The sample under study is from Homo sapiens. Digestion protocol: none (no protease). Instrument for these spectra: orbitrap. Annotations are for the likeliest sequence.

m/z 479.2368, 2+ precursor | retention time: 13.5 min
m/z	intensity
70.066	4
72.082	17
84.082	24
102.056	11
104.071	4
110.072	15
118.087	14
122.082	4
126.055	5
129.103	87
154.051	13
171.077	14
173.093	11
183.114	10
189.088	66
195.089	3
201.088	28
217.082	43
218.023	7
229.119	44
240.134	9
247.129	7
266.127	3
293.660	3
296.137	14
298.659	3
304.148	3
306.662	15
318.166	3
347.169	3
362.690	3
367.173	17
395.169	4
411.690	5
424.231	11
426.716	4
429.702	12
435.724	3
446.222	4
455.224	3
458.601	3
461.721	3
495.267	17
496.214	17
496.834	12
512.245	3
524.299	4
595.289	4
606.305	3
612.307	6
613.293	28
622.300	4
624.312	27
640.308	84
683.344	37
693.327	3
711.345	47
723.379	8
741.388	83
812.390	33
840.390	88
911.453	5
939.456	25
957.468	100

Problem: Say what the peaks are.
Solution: 118.09 y1 +V | 247.13 y2 +E | 318.17 y3 +A | 455.22 y4 +H | 512.25 y5 +G | 613.29 y6 +T | 741.39 y7 +K | 435.72 y8++ +E | 217.08 b2 +SE | 446.22 b4 +KT | 640.31 b6 +GH | 711.35 b7 +A | 840.39 b8 +E | 229.12 y2-H2O | 595.29 y6-H2O | 723.38 y7-H2O | 362.69 y7-NH3++ | 426.72 y8-H2O++ | 622.30 b6-H2O | 693.33 b7-H2O | 347.17 b7-H2O++ | 411.69 b8-H2O++ | 189.09 a2 | 612.31 a6 | 683.34 a7 | 812.39 a8 | 957.47 precursor | 173.09 AE-CO internal | 195.09 GH internal | 201.09 AE internal | 266.13 GHA internal | 296.14 TGH internal | 367.17 TGHA internal | 395.17 GHAE internal | 424.23 KTGH internal | 72.08 Imm-V | 84.08 Imm-K-NH3 | 102.06 Imm-E | 110.07 Imm-H

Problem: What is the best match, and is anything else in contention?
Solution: SEKTGHAEV, very strong, 99%

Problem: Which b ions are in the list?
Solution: b2, b4, b6, b7 and b8.

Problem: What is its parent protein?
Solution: Mitochondrial peptide methionine sulfoxide reductase (MSRA, Q9UJ68), residues 110 to 118.

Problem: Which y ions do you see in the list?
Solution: y1, y2, y3, y4, y5, y6, y7 and y8.